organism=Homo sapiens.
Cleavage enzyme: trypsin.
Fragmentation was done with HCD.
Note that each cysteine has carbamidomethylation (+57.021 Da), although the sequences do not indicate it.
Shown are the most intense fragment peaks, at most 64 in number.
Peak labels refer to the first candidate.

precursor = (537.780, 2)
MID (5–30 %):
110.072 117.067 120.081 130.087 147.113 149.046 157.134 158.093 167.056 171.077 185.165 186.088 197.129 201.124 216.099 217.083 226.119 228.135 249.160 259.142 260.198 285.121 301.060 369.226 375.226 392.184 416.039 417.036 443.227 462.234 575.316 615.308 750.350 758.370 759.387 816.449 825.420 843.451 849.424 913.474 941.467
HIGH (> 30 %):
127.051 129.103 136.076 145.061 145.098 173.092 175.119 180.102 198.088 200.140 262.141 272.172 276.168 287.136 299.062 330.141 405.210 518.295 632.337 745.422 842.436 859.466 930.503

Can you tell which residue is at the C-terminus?
Arginine, R.

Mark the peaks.
175.12 → y1
276.17 → y2
405.21 → y3
518.30 → y4
632.34 → y5
745.42 → y6
859.47 → y7
930.50 → y8
145.06 → b1
216.10 → b2
330.14 → b3
443.23 → b4
158.09 → y1-NH3
259.14 → y2-NH3
615.31 → y5-NH3
842.44 → y7-NH3
913.47 → y8-NH3
198.09 → b2-H2O
117.07 → a1
186.09 → internal AN
200.14 → internal NL-CO
228.14 → internal NL

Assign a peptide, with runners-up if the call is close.
[+43.0058]-TANLNLETR
Confidence: 0.99
Not ruled out: none close